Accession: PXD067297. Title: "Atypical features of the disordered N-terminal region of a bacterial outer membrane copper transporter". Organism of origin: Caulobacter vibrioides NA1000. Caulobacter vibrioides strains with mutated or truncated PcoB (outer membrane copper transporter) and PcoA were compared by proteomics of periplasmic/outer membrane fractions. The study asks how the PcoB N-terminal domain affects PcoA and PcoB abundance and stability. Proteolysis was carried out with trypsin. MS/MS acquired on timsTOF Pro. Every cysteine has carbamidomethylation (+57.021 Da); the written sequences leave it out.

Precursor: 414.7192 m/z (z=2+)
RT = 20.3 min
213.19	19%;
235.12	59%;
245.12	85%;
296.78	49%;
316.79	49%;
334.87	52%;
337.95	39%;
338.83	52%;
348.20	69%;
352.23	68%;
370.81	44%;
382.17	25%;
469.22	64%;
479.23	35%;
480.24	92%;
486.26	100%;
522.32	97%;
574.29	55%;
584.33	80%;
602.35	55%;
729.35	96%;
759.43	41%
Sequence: VHLPHPE
Assignment confidence: highly likely
Modified residues: none
Elemental formula: C38H57N11O10
Error: -6.2 ppm
Intensity explained: 26%
Cleavages seen: 3 of 6
Protein match: Pyruvate kinase (CCNA_02130, A0A0H3C915)
Specificity: one end was not made by the enzyme
Residues whose order the peaks leave open: V1-L3, P6-E7
Ions assigned:
y_2 245.12
int(HLP) 348.20
y_3 382.17
y_4 479.23
y_5-H2O 574.29
b_5 584.33